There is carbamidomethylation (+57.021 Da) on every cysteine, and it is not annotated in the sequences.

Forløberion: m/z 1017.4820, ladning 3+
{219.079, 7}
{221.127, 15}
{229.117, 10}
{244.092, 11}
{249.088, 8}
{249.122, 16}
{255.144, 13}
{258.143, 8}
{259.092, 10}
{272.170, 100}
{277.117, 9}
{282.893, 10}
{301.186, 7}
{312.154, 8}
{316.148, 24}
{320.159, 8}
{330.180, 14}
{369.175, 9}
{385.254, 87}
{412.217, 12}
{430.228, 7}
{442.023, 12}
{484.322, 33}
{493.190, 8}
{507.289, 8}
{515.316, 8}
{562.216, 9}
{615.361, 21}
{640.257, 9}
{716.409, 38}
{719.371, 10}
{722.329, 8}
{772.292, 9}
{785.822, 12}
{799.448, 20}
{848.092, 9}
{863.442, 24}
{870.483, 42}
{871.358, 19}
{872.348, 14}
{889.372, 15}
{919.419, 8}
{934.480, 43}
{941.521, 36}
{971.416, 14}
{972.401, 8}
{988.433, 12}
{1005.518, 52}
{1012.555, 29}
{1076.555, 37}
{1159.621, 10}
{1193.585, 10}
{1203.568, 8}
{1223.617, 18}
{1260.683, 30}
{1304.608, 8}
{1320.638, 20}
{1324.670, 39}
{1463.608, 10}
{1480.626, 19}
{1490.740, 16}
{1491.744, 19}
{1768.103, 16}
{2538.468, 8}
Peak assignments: 272.170 y2; 385.254 y3; 484.322 y4; 615.361 y5; 716.409 y6; 863.442 y7; 934.480 y8; 1005.518 y9; 1076.555 y10; 1223.617 y11; 1324.670 y12; 316.148 b3; 562.216 b5; 889.372 b9; 988.433 b10; 1480.626 b14; 255.144 y2-NH3; 799.448 y7-CH4SO; 870.483 y8-CH4SO; 941.521 y9-CH4SO; 1012.555 y10-CH4SO; 1159.621 y11-CH4SO; 772.292 b8-H2O; 871.358 b9-H2O; 872.348 b9-NH3; 971.416 b10-NH3; 219.079 int. AM(ox); 221.127 int. TF-CO; 229.117 int. LD; 249.088 int. M(ox)T; 249.122 int. TF; 259.092 int. EE; 277.117 int. FE; 320.159 int. TFA; 493.190 int. SFEE
Candidate peptides:
1) SLDMDGNGVVSFEEFVTFAAAM(ox)TMVLPR: 0.99
Elemental formula: C134H208N32O43S3
Calculated mass: 3049.4235 Da
Matched intensity: 73%
Bond coverage: 16 of 27
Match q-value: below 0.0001
From protein: EF-hand domain-containing protein (A0A671W847)
Protein's organism: Sparus aurata
Observed mass: 3049.424 Da
Stretches of unproven order: S1-D3, M4-D5, G6-V9, S11-E14, F15-V16, P27-R28

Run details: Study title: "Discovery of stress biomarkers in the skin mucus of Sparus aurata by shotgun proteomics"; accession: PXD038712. The specimen is from Sparus aurata. Experimental condition: material: skin mucus; treatment: hypoxia. Proteolysis: trypsin. The instrument in this experiment was Q Exactive.